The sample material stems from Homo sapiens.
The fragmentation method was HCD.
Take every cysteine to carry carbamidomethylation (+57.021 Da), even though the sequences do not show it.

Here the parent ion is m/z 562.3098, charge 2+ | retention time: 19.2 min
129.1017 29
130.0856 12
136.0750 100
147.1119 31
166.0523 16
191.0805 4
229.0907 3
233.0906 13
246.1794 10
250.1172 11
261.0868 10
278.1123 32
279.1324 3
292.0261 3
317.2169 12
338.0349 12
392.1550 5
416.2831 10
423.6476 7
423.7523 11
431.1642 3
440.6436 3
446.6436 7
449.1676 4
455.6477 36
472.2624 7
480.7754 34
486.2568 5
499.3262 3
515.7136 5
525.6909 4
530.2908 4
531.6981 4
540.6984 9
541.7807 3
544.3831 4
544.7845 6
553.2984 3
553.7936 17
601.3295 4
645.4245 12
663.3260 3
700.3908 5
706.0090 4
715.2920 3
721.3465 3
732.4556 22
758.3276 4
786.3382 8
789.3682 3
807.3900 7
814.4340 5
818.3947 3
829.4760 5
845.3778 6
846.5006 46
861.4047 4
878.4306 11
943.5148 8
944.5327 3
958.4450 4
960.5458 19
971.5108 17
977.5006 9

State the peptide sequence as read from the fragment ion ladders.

For precursor m/z 562.3098 and charge 2+: neutral mass 1122.605 Da.

For the y series, read from the C-terminus and start from water plus a proton (19.018):
y1 147.1119: +128.0941 = K
y2 246.1794: +99.0675 = V
y3 317.2169: +71.0375 = A
y4 416.2831: +99.0662 = V
y5 544.3831: +128.1000 = K
y6 645.4245: +101.0414 = T
y7 732.4556: +87.0311 = S
y8 846.5006: +114.0450 = N
y9 960.5458: +114.0452 = N
From the final y ion to the whole peptide (MH+): 163.07 = Y

b series read N-terminus first; origin at a proton (1.007):
b2 278.1123: +277.1050 = a gap (could be N + Y, in either order)
b3 392.1550: +114.0427 = N
b? 807.3900: +415.2350 = a gap that this step does not resolve
b? 878.4306: +71.0406 = A
b? 977.5006: +99.0700 = V
Between the last b ion and the whole peptide (MH+ - H2O): 128.10 = K

The peptide comes out as YNNSTKVAVK, calculated mass 1122.603 Da.

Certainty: 99%
Explained peaks: imm. Y = 136.0750, y8 = 846.5006, y9++ = 480.7754, b2 = 278.1123, y1 = 147.1119, y1-H2O = 129.1017, y7 = 732.4556, y9 = 960.5458, parent-NH3++ = 553.7936, y1-NH3 = 130.0856, y3 = 317.2169, y6 = 645.4245, b8 = 878.4306, y8++ = 423.7523, a2 = 250.1172, b2-NH3 = 261.0868, y2 = 246.1794, y4 = 416.2831, b9 = 977.5006, y9-NH3 = 943.5148, b7 = 807.3900, y9-NH3++ = 472.2624, y8-NH3 = 829.4760, b3 = 392.1550, b8-NH3 = 861.4047, y5 = 544.3831, parent-H2O++ = 553.2984, int NN = 229.0907